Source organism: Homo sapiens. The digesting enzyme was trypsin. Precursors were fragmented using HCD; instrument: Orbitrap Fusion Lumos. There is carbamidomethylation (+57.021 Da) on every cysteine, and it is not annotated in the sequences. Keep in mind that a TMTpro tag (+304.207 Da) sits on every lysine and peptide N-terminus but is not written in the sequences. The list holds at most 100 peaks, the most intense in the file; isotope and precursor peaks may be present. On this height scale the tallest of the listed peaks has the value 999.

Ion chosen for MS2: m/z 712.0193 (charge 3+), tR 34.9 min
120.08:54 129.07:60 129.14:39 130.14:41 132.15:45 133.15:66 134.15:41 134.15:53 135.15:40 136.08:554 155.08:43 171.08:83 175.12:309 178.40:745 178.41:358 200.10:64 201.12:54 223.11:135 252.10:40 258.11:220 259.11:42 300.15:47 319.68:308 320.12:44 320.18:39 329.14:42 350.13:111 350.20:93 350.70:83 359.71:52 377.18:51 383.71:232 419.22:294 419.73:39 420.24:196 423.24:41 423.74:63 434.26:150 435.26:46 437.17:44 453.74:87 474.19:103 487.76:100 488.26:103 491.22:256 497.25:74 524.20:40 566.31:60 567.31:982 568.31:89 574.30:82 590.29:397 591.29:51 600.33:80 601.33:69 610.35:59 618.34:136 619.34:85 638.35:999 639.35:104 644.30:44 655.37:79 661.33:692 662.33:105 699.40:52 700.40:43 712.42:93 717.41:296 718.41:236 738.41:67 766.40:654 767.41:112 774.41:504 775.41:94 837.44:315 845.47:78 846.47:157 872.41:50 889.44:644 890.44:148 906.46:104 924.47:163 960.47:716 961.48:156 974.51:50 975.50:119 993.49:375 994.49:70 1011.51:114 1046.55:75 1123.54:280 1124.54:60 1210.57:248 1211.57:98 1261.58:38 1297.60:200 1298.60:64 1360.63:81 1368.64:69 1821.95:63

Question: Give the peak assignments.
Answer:
- y1 +R, 175.12
- y3 +SD, 377.18
- y4 +N, 491.22
- y5 +V, 590.29
- y6 +A, 661.33
- y7 +I, 774.41
- y8 +D, 889.44
- y9 +A, 960.47
- y10 +Y, 1123.54
- y11 +S, 1210.57
- y12 +S, 1297.60
- y13 +A, 1368.64
- b1 +D, 420.24
- b2 +F, 567.31
- b3 +A, 638.35
- b4 +Q, 766.40
- b5 +A, 837.44
- b6 +S, 924.47
- b7 +S, 1011.51
- b10 +YAD, 1360.63
- y4-NH3, 474.19
- y6-NH3, 644.30
- y8-NH3, 872.41
- b6-H2O, 906.46
- b7-H2O, 993.49
- a3, 610.35
- a4, 738.41
- int. AQ, 200.10
- int. ADI, 300.15
- int. YAD, 350.13
- int. SYAD, 437.17
- imm(F), 120.08
- imm(Y), 136.08
- tag reporter, 129.14
- tag reporter, 130.14
- tag reporter, 132.15
- tag reporter, 133.15
- tag reporter, 134.15
- tag reporter, 134.15
- tag reporter, 135.15
- b2 iso1, 568.31
- y5 iso1, 591.29
- b3 iso1, 639.35
- y6 iso1, 662.33
- b4 iso1, 767.41
- y7 iso1, 775.41
- y8 iso1, 890.44
- y9 iso1, 961.48
- b7-H2O iso1, 994.49
- y10 iso1, 1124.54
- y11 iso1, 1211.57
- y12 iso1, 1298.60

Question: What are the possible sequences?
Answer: DFAQASSYADIAVNSDR, probability 99%